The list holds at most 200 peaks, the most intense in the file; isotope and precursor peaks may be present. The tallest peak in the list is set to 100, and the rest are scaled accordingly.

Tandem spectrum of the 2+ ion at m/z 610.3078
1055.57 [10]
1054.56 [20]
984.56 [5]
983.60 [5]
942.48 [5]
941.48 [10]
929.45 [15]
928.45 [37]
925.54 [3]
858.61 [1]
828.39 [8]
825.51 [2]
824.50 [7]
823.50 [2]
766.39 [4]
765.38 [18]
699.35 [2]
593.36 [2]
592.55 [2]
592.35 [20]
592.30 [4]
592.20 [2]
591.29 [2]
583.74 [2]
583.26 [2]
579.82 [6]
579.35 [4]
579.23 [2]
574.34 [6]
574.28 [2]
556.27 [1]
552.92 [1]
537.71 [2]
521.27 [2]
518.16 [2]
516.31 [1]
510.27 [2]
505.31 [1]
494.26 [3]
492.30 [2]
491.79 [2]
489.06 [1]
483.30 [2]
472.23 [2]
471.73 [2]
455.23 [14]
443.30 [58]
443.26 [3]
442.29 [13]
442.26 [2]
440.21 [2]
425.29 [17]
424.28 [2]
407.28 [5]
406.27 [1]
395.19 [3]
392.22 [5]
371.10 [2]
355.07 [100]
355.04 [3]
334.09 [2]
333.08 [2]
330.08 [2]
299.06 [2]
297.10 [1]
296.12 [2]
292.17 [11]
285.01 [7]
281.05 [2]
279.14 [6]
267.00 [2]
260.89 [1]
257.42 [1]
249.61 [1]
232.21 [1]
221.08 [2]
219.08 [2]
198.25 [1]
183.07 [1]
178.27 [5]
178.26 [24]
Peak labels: y(2) +IM(+15.99) at 279.14 | y(3) +L at 392.22 | y(4) +E at 521.27 | y(6) +PF at 765.38 | y(7) +Y at 928.45 | b(2) +YK at 292.17 | b(3) +Y at 455.23 | b(5) +PF at 699.35 | b(6) +E at 828.39 | b(7) +L at 941.48 | b(8) +I at 1054.56 | y(6) isotope at 766.39 | y(7) isotope at 929.45 | b(7) isotope at 942.48 | b(8) isotope at 1055.57
Possible identities:
  YKYPFELIM(+15.99) (very high)
Modified residues: oxidation on M9
Chemical formula: C60H86N10O15S
Calculated mass: 1218.5995 Da
Mass error: +1.3 ppm
Explained intensity: 31%
Bond coverage: 6 of 8
Source protein: SEC14-like protein 1 (SEC14L1, Q92503)
Protein positions: 12-20

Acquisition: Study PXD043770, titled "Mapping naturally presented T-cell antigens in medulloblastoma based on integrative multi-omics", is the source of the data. The biological source of the sample is Homo sapiens. Sample details: material: brain tumor tissue; clinical group: medulloblastoma; extract: HLA class I immunoprecipitation (W6/32). Enzyme: none (no digestion step). Fragmentation was carried out by CID, with Orbitrap Fusion Lumos as the instrument.